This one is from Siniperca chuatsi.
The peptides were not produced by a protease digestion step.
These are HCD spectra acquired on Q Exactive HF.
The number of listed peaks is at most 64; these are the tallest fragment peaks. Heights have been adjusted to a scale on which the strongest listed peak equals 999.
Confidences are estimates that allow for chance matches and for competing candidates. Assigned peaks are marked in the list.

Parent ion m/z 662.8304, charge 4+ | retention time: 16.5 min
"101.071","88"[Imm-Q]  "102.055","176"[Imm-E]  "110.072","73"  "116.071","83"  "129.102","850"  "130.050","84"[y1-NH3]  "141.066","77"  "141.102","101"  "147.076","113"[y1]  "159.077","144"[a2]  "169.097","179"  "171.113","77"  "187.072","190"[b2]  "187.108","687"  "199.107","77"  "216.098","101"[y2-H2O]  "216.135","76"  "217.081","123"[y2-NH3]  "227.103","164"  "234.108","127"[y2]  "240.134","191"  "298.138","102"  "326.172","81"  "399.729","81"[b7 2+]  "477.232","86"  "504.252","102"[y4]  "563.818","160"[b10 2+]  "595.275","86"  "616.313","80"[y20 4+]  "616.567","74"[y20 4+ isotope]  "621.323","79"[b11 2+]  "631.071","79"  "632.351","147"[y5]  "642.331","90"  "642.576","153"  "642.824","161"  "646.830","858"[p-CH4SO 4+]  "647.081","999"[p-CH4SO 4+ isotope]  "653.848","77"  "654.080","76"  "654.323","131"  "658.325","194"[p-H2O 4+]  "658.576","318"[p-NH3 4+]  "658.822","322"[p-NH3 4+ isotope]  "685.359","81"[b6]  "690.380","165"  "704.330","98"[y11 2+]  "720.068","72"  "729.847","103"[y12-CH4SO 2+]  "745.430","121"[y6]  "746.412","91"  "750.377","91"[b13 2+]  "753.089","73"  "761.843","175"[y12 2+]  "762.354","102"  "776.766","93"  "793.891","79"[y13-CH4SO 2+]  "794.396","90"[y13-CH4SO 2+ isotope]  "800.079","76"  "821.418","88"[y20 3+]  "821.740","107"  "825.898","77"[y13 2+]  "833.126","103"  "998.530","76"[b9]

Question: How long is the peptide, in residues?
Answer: It contains 22 residues.

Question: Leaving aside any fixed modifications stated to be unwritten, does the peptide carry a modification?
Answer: Yes, this peptide carries oxidation on M14.

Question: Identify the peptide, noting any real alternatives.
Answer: GEVDRKLAEKDEEM(ox)EQIKRNSQ
Reliability: 99%